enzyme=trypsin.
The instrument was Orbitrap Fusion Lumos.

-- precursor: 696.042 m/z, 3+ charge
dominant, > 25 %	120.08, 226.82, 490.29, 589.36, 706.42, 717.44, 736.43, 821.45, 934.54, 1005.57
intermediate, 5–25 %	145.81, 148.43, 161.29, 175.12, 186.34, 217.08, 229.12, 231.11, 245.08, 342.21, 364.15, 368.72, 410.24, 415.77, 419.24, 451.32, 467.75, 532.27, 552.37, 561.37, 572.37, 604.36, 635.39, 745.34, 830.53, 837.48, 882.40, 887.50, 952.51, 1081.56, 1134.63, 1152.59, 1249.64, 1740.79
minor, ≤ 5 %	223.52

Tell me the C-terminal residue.
Arginine (R)

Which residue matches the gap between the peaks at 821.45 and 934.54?
The peaks are 113.09 apart, matching leucine or isoleucine (L/I) with residue mass 113.08.

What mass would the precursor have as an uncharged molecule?
Computed: 2085.104 Da. Method: (m/z − 1.00728) × 3.

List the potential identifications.
(tmtpro)-AGGVFTDEAIDAYIALR, 99%

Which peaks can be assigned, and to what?
589.36 = b4, 821.45 = y7, 736.43 = b5, 706.42 = y6, 934.54 = y8, 120.08 = immonium F, 490.29 = b3, 1005.57 = y9, 635.39 = y5, 561.37 = a4, 245.08 = int DE, 1152.59 = b9, 952.51 = b7, 837.48 = b6, 1249.64 = y11, 175.12 = y1, 364.15 = int FTD, 217.08 = int TD, 229.12 = int ID, 342.21 = y3-NH3

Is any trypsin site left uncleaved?
Count: 0.

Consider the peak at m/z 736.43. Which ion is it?
The annotation at m/z 736.43 is b5, which stands for the first 5 residues (AGGVF), charge 1+.